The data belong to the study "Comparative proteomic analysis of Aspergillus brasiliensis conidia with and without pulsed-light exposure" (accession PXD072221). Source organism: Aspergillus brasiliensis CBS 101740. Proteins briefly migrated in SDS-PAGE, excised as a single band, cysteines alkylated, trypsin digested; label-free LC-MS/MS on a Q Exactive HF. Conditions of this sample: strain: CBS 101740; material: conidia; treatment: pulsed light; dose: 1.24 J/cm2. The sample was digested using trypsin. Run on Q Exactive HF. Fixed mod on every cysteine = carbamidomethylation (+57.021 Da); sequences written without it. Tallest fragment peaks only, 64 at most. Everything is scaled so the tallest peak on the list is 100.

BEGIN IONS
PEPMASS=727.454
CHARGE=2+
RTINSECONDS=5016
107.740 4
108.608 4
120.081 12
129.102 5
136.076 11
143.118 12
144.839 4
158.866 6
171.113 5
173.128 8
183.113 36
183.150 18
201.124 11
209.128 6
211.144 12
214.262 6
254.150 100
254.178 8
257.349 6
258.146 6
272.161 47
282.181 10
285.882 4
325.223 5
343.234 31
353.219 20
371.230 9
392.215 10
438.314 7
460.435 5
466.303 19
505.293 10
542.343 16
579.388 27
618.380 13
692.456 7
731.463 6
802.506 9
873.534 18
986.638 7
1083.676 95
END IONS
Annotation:
y1-H2O	129.102
internal-AV-CO	143.118
internal-AV	171.113
a2	173.128
b2-H2O	183.113
internal-PL-CO	183.150
b2	201.124
internal-PL	211.144
b3-H2O	254.150
internal-SAV	258.146
b3	272.161
internal-PLA	282.181
a4	343.234
b4-H2O	353.219
b4	371.230
y4	392.215
internal-PLAAI	466.303
y5	505.293
y11²⁺	542.343
internal-PLAAIL	579.388
y6	618.380
y7	731.463
y8	802.506
y9	873.534
y10	986.638
y11	1083.676
Peptide: LSAVPLAAILLSTGK 99%
Modifications: none | Molecular formula: C67H120N16O19 | Calculated monoisotopic mass: 1452.8916 Da | Bond coverage: 10 of 14 | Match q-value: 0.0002 | Order taken from the database: L1-S2, S12-K15